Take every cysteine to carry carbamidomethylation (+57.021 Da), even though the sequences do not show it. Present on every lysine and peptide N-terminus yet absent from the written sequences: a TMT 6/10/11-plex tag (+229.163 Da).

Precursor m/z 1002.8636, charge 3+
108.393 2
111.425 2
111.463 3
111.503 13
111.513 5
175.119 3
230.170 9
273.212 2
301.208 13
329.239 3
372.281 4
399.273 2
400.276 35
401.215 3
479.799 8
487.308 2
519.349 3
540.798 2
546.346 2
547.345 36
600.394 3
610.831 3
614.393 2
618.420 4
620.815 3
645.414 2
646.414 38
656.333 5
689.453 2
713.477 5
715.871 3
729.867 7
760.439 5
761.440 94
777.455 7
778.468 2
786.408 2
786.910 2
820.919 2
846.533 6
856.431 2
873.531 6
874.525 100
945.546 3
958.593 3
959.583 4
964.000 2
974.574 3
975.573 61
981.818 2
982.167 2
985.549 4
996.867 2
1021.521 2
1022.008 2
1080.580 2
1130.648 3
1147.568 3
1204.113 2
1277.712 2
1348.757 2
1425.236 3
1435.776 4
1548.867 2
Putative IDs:
1. VASILHDDCAFLSAFGDLSKPER - confident
Mods: only the fixed ones
Molecular formula: C128[13C]8H214N32[15N]2O40S
Intensity explained: 23%
Bonds covered: 17 of 22
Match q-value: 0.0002
Source protein: Endoplasmic reticulum resident protein 44 (Erp44, A6KJF6)
Location: 181-203
Organism: Rattus norvegicus
Residues the ladder does not order: H6-D7, G16-D17, L18-K20, P21-E22
Ions assigned: 175.119 (y1), 230.170 (intact tag), 329.239 (b1), 372.281 (a2), 400.276 (b2), 401.215 (y3), 479.799 (y6++), 487.308 (b3), 540.798 (b8++), 600.394 (b4), 620.815 (b9++), 656.333 (b10++), 713.477 (b5), 729.867 (b11++), 786.408 (b12++), 786.910 (b12++ iso1), 820.919 (b13-H2O++), 856.431 (b14-H2O++), 958.593 (y6), 964.000 (y15++), 996.867 (parent-H2O+++), 1021.521 (y16++), 1080.580 (b8), 1130.648 (y8), 1147.568 (y18++), 1204.113 (y19++), 1277.712 (y9), 1348.757 (y10), 1435.776 (y11), 1548.867 (y12)

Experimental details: Sample: Rattus norvegicus. The sample: material: adenohypophysis; multiplexed conditions: negative control and GnRH (gonadorelin) treated. Protein cleavage by trypsin. These are HCD spectra acquired on Q Exactive HF.